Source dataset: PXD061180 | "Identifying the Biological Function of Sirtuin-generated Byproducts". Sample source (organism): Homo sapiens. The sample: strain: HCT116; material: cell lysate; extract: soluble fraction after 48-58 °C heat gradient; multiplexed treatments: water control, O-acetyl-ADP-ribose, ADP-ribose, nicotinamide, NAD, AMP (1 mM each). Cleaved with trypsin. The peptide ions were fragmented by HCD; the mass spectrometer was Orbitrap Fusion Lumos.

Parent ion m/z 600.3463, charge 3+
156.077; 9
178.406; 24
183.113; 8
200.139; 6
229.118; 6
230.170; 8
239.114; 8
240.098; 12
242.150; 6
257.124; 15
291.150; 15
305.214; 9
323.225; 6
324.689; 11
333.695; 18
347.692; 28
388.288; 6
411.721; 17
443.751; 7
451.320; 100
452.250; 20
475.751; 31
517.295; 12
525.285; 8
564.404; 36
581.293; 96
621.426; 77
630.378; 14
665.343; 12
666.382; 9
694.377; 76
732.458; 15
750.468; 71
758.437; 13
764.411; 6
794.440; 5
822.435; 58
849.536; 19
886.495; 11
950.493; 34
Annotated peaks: y1+ = 451.320 | y2+ = 564.404 | y3+ = 621.426 | y4+ = 750.468 | y5+ = 849.536 | b1+ = 452.250 | b2+ = 581.293 | b3+ = 694.377 | b4+ = 822.435 | b5+ = 950.493 | y4-H2O+ = 732.458 | b2-CH4SO+ = 517.295 | b3-CH4SO+ = 630.378 | b4-CH4SO+ = 758.437 | b5-CH4SO+ = 886.495 | a3+ = 666.382 | a4+ = 794.440 | int(VE) = 229.118 | int(LQ) = 242.150 | int(QQ) = 257.124 | intact tag = 305.214
Proposed sequence: (+304.21)-M(+15.99)ELQQVEGLK(+304.21)
Confidence: 99%
Calculated mass: 1798.0156 Da; Share of listed intensity explained: 75%; Cleavages seen: 9 of 9; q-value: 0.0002; Protein's organism: Homo sapiens; Measured neutral mass: 1798.017 Da